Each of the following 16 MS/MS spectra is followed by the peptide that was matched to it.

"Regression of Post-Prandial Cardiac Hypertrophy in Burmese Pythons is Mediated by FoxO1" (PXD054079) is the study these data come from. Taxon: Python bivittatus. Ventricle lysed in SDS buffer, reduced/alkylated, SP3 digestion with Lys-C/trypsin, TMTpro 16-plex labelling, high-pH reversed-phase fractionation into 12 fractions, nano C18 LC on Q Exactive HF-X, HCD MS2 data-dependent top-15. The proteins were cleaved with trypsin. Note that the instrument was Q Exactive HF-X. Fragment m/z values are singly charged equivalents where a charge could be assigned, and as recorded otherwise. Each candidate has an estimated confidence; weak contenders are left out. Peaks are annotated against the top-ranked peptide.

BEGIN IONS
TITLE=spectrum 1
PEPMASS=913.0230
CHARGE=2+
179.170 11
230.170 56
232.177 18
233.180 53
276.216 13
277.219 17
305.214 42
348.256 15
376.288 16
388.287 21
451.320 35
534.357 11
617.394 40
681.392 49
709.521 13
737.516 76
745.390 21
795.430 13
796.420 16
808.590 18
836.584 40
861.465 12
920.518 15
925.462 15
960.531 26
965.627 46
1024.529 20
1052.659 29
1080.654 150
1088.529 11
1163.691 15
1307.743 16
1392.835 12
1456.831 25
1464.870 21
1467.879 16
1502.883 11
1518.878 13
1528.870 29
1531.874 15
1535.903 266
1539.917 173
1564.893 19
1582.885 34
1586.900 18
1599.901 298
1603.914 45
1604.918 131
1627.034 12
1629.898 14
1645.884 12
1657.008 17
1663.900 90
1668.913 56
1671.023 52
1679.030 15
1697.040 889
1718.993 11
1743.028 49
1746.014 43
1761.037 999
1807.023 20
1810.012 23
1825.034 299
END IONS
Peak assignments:
451.320  y1
745.390  y3
1088.529  y6
737.516  b1
836.584  b2
965.627  b3
1080.654  b4
534.357  y2-64
681.392  y3-64
796.420  y4-64
925.462  y5-64
1024.529  y6-64
1163.691  b5-64
709.521  a1
808.590  a2
1052.659  a4
1825.034  p
305.214  intact tag
Sequence: [+304.2071]-K[+304.2071]VEDM[+15.9949]M[+15.9949]K[+304.2071] (probable, 90%)
Monoisotopic mass: 1824.0307 Da
Explained intensity: 19%
Stretches of unproven order: none

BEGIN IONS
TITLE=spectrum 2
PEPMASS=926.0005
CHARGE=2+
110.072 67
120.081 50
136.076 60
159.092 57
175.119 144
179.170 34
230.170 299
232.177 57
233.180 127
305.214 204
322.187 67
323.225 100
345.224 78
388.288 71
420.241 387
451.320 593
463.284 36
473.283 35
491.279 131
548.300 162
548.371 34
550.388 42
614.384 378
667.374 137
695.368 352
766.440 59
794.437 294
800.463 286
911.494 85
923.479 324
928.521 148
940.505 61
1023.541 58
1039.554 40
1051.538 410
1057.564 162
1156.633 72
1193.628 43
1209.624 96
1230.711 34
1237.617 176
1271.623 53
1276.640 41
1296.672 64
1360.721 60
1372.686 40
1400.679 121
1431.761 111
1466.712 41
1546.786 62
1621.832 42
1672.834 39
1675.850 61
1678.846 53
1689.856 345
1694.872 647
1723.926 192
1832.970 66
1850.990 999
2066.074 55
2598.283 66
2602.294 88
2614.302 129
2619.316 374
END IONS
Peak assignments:
451.320  y1
614.384  y2
800.463  y3
928.521  y4
1057.564  y5
1156.633  y6
1360.721  y8
1431.761  y9
420.241  b1
491.279  b2
548.300  b3
695.368  b4
794.437  b5
923.479  b6
1051.538  b7
1237.617  b8
1400.679  b9
911.494  y4-17
1039.554  y5-18
463.284  a2
667.374  a4
766.440  a5
1023.541  a7
1209.624  a8
1372.686  a9
1850.990  p
120.081  imm F
136.076  imm Y
159.092  imm W
305.214  intact tag
Sequence: [+304.2071]-DAGFVEQWYK[+304.2071] (secure, 99%)
Monoisotopic mass: 1849.9860 Da
Explained intensity: 62%
Stretches of unproven order: none

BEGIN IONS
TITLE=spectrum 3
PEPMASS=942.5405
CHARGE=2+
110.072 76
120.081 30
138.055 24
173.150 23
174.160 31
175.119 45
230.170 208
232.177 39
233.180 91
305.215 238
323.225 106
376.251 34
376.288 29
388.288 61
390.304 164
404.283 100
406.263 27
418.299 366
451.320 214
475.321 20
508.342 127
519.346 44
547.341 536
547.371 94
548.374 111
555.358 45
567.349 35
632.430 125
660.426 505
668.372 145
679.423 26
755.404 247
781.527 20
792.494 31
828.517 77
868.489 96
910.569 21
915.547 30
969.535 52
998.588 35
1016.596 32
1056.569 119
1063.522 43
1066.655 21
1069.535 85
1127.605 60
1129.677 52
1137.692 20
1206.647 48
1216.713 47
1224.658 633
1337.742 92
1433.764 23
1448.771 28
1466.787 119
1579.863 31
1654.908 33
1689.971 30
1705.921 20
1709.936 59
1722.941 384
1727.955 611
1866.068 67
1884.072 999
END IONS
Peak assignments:
451.320  y1
508.342  y2
668.372  y3
755.404  y4
868.489  y5
969.535  y6
1056.569  y7
1127.605  y8
1224.658  y9
1337.742  y10
1466.787  y11
418.299  b1
547.341  b2
660.426  b3
828.517  b5
915.547  b6
1016.596  b7
1129.677  b8
1216.713  b9
1433.764  b11
1206.647  y9-18
1448.771  y11-18
998.588  b7-18
390.304  a1
519.346  a2
632.430  a3
1884.072  p
305.215  intact tag
Sequence: [+304.2071]-IELPASTLSC[+57.0215]GK[+304.2071] (secure, 99%)
Monoisotopic mass: 1883.0683 Da
Explained intensity: 66%
Stretches of unproven order: none

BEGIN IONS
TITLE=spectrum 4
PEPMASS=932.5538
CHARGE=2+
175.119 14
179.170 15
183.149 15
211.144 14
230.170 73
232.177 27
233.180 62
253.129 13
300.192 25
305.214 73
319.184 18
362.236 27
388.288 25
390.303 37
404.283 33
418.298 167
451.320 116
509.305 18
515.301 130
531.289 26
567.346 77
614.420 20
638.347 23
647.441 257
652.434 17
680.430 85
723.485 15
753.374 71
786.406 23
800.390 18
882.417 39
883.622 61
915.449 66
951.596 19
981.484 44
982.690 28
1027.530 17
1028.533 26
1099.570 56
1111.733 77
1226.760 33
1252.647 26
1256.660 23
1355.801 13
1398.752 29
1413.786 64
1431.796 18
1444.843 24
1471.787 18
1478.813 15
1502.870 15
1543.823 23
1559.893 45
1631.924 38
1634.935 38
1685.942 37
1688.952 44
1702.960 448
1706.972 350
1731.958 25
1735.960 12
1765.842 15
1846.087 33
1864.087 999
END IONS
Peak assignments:
451.320  y1
883.622  y2
982.690  y3
1111.733  y4
1226.760  y5
1355.801  y6
1502.870  y7
362.236  b1
509.305  b2
638.347  b3
753.374  b4
882.417  b5
981.484  b6
1413.786  b7
1864.087  p
305.214  intact tag
Sequence: [+304.2071]-GFEDEVK[+304.2071]K[+304.2071] (probable, 90%)
Monoisotopic mass: 1863.0923 Da
Explained intensity: 39%
Stretches of unproven order: none

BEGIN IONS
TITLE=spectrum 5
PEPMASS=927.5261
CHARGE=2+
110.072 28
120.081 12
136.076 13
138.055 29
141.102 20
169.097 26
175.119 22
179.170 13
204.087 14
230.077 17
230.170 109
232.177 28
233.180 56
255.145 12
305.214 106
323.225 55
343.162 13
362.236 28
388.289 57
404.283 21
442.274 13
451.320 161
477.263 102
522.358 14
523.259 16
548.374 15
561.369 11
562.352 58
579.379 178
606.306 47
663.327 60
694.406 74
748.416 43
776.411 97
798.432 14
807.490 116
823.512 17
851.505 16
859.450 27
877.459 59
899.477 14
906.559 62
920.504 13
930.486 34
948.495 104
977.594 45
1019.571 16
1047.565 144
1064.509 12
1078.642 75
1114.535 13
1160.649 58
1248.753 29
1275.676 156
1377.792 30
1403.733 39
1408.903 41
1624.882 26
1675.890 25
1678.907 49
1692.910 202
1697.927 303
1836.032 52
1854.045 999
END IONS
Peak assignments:
451.320  y1
579.379  y2
694.406  y3
807.490  y4
906.559  y5
977.594  y6
1078.642  y7
1248.753  y9
1377.792  y10
362.236  b1
477.263  b2
606.306  b3
663.327  b4
776.411  b5
877.459  b6
948.495  b7
1047.565  b8
1160.649  b9
1275.676  b10
1403.733  b11
561.369  y2-18
562.352  y2-17
859.450  b6-18
930.486  b7-18
748.416  a5
920.504  a7
1019.571  a8
1854.045  p
305.214  intact tag
Sequence: [+304.2071]-GDEGITAVLDQK[+304.2071] (secure, 99%)
Monoisotopic mass: 1853.0391 Da
Explained intensity: 68%
Stretches of unproven order: none

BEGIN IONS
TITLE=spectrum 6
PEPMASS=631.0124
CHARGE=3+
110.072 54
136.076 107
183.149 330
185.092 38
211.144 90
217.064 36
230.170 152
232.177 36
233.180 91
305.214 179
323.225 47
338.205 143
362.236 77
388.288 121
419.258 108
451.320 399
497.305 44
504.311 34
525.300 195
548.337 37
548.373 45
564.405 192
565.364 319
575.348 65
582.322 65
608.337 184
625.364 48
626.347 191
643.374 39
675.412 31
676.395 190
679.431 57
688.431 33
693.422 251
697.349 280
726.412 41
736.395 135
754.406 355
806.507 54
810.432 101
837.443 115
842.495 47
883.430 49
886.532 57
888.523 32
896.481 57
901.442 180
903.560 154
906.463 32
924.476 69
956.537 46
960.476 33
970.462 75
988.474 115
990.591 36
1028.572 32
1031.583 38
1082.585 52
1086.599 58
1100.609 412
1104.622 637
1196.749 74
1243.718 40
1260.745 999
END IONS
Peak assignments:
451.320  y1
565.364  y2
693.422  y3
806.507  y4
903.560  y5
990.591  y6
362.236  b1
525.300  b2
626.347  b3
754.406  b4
901.442  b5
988.474  b6
548.337  y2-17
675.412  y3-18
676.395  y3-17
886.532  y5-17
608.337  b3-18
736.395  b4-18
837.443  b5-64
883.430  b5-18
924.476  b6-64
970.462  b6-18
497.305  a2
726.412  a4
960.476  a6
136.076  imm Y
305.214  intact tag
Sequence: [+304.2071]-GYTQM[+15.9949]SPIQNK[+304.2071] (secure, 99%)
Monoisotopic mass: 1890.0166 Da
Explained intensity: 44%
Stretches of unproven order: none

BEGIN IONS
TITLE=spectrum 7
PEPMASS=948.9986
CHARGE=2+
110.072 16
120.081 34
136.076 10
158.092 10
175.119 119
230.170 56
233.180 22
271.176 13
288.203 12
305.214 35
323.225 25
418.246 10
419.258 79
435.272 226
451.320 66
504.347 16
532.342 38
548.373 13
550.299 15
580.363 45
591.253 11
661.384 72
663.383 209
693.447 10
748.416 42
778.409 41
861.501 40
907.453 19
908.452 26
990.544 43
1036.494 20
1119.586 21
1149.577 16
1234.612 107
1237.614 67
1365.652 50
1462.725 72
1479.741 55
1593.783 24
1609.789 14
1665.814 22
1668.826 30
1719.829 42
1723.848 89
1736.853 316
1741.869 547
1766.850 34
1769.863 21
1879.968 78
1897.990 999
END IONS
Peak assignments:
175.119  y1
288.203  y2
435.272  y3
550.299  y4
663.383  y5
778.409  y6
907.453  y7
1036.494  y8
1149.577  y9
1365.652  y11
419.258  b1
532.342  b2
661.384  b3
748.416  b4
861.501  b5
990.544  b6
1119.586  b7
1234.612  b8
1462.725  b10
1609.789  b11
158.092  y1-17
271.176  y2-17
418.246  y3-17
504.347  a2
120.081  imm F
305.214  intact tag
Sequence: [+304.2071]-NLESLEEDLDFLR (secure, 99%)
Monoisotopic mass: 1895.9801 Da
Explained intensity: 34%
Stretches of unproven order: none

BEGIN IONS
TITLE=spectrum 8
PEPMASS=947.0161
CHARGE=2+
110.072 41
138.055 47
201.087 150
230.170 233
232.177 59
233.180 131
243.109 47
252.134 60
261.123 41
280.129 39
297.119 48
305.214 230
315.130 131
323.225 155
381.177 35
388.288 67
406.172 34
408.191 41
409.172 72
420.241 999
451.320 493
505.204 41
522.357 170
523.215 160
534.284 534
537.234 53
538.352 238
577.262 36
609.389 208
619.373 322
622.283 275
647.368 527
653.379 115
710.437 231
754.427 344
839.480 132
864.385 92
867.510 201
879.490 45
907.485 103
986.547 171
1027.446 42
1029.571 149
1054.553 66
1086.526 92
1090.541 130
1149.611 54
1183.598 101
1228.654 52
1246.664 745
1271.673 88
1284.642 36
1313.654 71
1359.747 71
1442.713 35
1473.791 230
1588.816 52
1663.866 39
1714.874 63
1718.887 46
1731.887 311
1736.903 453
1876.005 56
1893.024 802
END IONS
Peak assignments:
451.320  y1
522.357  y2
609.389  y3
710.437  y4
1054.553  y7
839.480  b5
1183.598  b8
1284.642  b9
1442.713  b11
1893.024  p
110.072  imm H
305.214  intact tag
Sequence: [+304.2071]-GRPHSC[+57.0215]SPTSAK[+304.2071] (probable, 90%)
Monoisotopic mass: 1892.0184 Da
Explained intensity: 23%
Stretches of unproven order: G1-S5, C6-P8

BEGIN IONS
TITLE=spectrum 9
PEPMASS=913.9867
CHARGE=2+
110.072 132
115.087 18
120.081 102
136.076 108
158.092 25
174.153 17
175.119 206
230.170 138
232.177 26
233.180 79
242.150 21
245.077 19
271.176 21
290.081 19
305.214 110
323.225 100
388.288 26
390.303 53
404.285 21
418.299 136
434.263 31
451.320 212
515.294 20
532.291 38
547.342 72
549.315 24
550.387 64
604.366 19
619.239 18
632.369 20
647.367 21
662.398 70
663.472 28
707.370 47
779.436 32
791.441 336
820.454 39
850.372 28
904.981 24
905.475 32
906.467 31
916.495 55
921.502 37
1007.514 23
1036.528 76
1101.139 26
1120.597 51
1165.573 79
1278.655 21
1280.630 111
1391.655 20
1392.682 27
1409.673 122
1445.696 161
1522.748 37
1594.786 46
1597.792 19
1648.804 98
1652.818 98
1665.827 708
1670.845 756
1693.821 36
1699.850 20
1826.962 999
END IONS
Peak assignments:
175.119  y1
549.315  y4
662.398  y5
791.441  y6
906.467  y7
1007.514  y8
1120.597  y9
1280.630  y10
1409.673  y11
418.299  b1
547.342  b2
707.370  b3
820.454  b4
921.502  b5
1036.528  b6
1165.573  b7
1278.655  b8
158.092  y1-17
271.176  y2-17
532.291  y4-17
1391.655  y11-18
1522.748  b10-17
390.303  a1
904.981  p-18^2+
905.475  p-17^2+
1826.962  p
120.081  imm F
305.214  intact tag
Sequence: [+304.2071]-LEC[+57.0215]LTDEINFLR (secure, 99%)
Monoisotopic mass: 1825.9569 Da
Explained intensity: 47%
Stretches of unproven order: N9-L11

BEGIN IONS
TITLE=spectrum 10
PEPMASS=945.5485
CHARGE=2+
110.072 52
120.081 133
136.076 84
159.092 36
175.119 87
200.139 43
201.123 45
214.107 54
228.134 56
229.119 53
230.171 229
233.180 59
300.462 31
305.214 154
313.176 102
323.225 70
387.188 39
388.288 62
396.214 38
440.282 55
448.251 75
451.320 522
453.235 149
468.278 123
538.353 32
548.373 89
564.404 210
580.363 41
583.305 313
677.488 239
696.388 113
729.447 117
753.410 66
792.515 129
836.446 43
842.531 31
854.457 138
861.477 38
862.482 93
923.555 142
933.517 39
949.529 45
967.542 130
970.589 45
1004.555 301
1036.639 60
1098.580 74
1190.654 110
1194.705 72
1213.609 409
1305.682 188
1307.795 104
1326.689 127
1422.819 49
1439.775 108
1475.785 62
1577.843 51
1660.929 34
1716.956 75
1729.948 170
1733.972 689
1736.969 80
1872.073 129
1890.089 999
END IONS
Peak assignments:
451.320  y1
564.404  y2
677.488  y3
792.515  y4
923.555  y5
1036.639  y6
1194.705  y8
1307.795  y9
1422.819  y10
468.278  b1
583.305  b2
696.388  b3
753.410  b4
854.457  b5
967.542  b6
1098.580  b7
1213.609  b8
1326.689  b9
1439.775  b10
836.446  b5-18
949.529  b6-18
440.282  a1
1890.089  p
201.123  internal-DL-28
229.119  internal-DL
387.188  internal-DLGT
136.076  imm Y
305.214  intact tag
Sequence: [+304.2071]-YDLGTIMDILK[+304.2071] (secure, 99%)
Monoisotopic mass: 1889.0829 Da
Explained intensity: 56%
Stretches of unproven order: none

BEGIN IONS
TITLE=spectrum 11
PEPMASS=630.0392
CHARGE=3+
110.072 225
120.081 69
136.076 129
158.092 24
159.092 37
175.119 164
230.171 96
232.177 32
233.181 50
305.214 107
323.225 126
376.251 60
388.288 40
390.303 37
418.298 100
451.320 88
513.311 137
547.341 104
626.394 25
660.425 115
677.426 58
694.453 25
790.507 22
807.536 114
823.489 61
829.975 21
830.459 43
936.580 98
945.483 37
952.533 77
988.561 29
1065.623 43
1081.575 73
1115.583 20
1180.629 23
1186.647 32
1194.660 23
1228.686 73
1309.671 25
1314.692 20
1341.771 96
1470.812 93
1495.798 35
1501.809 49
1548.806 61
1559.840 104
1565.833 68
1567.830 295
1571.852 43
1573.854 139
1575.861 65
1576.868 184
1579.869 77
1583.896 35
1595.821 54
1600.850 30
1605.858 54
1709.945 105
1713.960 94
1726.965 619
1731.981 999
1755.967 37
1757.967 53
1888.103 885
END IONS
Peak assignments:
175.119  y1
694.453  y3
807.536  y4
936.580  y5
1065.623  y6
1228.686  y7
1341.771  y8
1470.812  y9
418.298  b1
547.341  b2
660.425  b3
823.489  b4
952.533  b5
1081.575  b6
1194.660  b7
158.092  y1-17
677.426  y3-17
790.507  y4-17
390.303  a1
1888.103  p
136.076  imm Y
305.214  intact tag
Sequence: [+304.2071]-LELYEEISK[+304.2071]R (secure, 99%)
Monoisotopic mass: 1887.0963 Da
Explained intensity: 36%
Stretches of unproven order: S8-K9

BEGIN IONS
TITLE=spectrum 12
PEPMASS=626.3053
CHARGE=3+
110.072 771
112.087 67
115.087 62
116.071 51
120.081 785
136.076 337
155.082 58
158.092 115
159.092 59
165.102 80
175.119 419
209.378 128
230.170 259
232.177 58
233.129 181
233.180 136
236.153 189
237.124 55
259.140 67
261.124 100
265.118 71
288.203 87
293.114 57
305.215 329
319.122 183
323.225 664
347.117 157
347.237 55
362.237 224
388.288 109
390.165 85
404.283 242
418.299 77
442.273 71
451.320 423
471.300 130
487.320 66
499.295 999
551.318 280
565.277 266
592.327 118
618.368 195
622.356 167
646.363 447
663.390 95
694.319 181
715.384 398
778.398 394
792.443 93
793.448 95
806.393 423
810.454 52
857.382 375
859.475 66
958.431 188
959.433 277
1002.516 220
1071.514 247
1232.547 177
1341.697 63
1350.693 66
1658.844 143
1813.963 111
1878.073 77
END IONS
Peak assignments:
175.119  y1
565.277  y5
694.319  y6
857.382  y7
958.431  y8
1071.514  y9
362.237  b1
499.295  b2
646.363  b3
806.393  b4
158.092  y1-17
259.140  y2-17
1002.516  b6-18
471.300  a2
618.368  a3
778.398  a4
237.124  internal-TY-28
265.118  internal-TY
293.114  internal-YE
110.072  imm H
112.087  imm R-17
120.081  imm F
136.076  imm Y
305.215  intact tag
Sequence: [+304.2071]-GHFC[+57.0215]LTYEASMTR (secure, 99%)
Monoisotopic mass: 1875.8932 Da
Explained intensity: 56%
Stretches of unproven order: A9-T12

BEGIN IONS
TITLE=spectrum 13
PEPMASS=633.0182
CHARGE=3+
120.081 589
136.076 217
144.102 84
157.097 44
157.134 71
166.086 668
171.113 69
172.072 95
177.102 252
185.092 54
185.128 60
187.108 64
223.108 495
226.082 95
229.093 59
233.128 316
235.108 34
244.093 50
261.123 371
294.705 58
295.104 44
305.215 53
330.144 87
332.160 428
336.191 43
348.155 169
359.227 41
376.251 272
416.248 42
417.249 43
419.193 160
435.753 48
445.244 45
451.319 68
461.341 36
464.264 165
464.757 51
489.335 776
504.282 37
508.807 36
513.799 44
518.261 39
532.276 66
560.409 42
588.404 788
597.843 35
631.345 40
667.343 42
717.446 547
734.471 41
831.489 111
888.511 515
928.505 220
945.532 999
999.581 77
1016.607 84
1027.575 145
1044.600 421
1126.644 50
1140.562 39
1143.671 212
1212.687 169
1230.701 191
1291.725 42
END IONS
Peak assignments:
166.086  y1
223.108  y2
336.191  y3
667.343  y6
376.251  b1
489.335  b2
588.404  b3
717.446  b4
831.489  b5
888.511  b6
945.532  b7
1044.600  b8
1143.671  b9
1230.701  b10
928.505  b7-17
1027.575  b8-17
1126.644  b9-17
1212.687  b10-18
461.341  a2
560.409  a3
1016.607  a8
157.097  internal-GV
157.134  internal-AL-28
171.113  internal-LG
172.072  internal-NG
185.092  internal-SP
185.128  internal-AL
187.108  internal-VS
226.082  internal-EN-18
229.093  internal-NGG
233.128  internal-PY-28
235.108  internal-YA
244.093  internal-EN
261.123  internal-PY
330.144  internal-SPY-18
332.160  internal-PYA
348.155  internal-SPY
419.193  internal-SPYA
445.244  internal-PYAL
120.081  imm F
136.076  imm Y
305.215  intact tag
Sequence: [+304.2071]-ALVENGGVVSPYALGF (secure, 99%)
Monoisotopic mass: 1896.0318 Da
Explained intensity: 88%
Stretches of unproven order: P11-A13

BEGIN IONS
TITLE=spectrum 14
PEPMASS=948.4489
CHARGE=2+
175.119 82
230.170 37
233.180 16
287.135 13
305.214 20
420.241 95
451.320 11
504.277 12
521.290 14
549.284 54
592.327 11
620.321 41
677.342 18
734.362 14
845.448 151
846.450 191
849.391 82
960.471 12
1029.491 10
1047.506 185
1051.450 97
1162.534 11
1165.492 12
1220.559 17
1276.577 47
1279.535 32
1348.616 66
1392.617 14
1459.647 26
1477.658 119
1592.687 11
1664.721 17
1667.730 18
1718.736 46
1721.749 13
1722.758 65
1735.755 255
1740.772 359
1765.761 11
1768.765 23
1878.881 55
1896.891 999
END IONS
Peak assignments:
175.119  y1
504.277  y4
845.448  y9
960.471  y10
1047.506  y11
1162.534  y12
1276.577  y14
420.241  b1
549.284  b2
620.321  b3
677.342  b4
734.362  b5
849.391  b6
1051.450  b8
1165.492  b10
1279.535  b12
1392.617  b13
287.135  y2-17
1029.491  y11-18
521.290  a2
592.327  a3
305.214  intact tag
Sequence: [+304.2071]-DEAGGDSDGGGGLSLER (secure, 99%)
Monoisotopic mass: 1894.8829 Da
Explained intensity: 30%
Stretches of unproven order: S14-E16

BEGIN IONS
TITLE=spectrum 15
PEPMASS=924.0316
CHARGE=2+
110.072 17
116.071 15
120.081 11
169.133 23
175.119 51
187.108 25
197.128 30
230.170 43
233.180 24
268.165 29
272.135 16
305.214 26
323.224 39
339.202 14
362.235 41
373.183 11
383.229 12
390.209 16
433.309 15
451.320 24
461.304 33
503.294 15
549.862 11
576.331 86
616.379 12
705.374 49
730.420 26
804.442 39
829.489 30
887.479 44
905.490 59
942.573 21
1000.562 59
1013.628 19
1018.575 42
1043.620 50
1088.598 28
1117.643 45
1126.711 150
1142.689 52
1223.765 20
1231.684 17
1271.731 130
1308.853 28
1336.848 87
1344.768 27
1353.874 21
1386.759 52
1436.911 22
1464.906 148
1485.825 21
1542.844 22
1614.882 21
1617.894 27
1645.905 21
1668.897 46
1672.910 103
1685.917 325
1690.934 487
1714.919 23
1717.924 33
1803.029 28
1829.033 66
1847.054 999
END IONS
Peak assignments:
175.119  y1
390.209  y3
503.294  y4
616.379  y5
730.420  y6
829.489  y7
942.573  y8
1043.620  y9
1142.689  y10
1271.731  y11
1386.759  y12
1485.825  y13
362.235  b1
461.304  b2
576.331  b3
705.374  b4
804.442  b5
905.490  b6
1018.575  b7
1117.643  b8
1231.684  b9
1344.768  b10
272.135  y2-17
373.183  y3-17
887.479  b6-18
1000.562  b7-18
433.309  a2
1847.054  p
305.214  intact tag
Sequence: [+304.2071]-GVDEVTIVNLLTNR (secure, 99%)
Monoisotopic mass: 1846.0485 Da
Explained intensity: 50%
Stretches of unproven order: T12-N13

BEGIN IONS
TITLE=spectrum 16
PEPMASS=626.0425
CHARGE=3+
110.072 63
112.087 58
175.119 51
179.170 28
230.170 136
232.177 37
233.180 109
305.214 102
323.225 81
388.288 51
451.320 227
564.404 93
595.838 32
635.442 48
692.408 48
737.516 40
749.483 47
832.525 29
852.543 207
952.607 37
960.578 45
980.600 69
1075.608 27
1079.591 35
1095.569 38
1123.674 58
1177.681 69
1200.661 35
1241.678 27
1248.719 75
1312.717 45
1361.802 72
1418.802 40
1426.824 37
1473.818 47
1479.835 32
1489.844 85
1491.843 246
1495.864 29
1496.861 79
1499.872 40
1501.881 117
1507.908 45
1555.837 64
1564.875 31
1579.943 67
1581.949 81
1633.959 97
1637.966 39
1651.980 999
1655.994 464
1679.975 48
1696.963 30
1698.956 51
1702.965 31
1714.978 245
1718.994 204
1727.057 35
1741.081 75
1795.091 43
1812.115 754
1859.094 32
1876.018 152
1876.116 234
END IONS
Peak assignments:
451.320  y1
564.404  y2
635.442  y3
749.483  y4
737.516  b1
852.543  b2
980.600  b3
1241.678  b5
1312.717  b6
832.525  y5-64
960.578  y6-64
1075.608  y7-64
1177.681  b5-64
1248.719  b6-64
1361.802  b7-64
952.607  a3
1876.116  p
305.214  intact tag
Sequence: [+304.2071]-K[+304.2071]DQM[+15.9949]NALK[+304.2071] (probable, 90%)
Monoisotopic mass: 1875.1070 Da
Explained intensity: 22%
Stretches of unproven order: none